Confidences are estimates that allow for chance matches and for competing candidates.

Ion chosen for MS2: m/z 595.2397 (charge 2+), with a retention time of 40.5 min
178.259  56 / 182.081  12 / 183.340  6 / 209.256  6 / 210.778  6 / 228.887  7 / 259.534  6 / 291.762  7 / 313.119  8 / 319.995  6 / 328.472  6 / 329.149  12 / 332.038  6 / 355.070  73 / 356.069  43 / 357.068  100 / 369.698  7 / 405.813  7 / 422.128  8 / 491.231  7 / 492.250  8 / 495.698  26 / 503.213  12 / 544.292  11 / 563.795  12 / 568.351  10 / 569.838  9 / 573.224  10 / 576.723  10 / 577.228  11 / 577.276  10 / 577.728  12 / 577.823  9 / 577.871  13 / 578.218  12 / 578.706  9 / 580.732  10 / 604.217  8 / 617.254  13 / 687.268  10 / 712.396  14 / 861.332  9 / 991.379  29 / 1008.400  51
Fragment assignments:
  182.081 y1 +Y
  329.149 y2 +F
  503.213 y4 +SS
  617.254 y5 +N
  573.224 b5
  687.268 b6 +N
  861.332 b8 +SS
  1008.400 b9 +F
  991.379 b9-NH3
Candidate peptides:
* ETNNNNSSFY 0.90
Calculated mass: 1188.4683 Da
Backbone bonds with an ion: 4 of 9
Protein: CD9 antigen (CD9, P21926)
Protein's organism: Homo sapiens
Neutral mass: 1188.465 Da
Residues the ladder does not order: E1-N5

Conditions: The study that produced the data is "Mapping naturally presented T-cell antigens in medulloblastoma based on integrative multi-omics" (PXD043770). Derived from Homo sapiens. Sample details: material: brain tumor tissue; clinical group: medulloblastoma; extract: HLA class I immunoprecipitation (W6/32). The experiment did not involve protease digestion of the sample. Setup: Orbitrap Fusion Lumos, CID.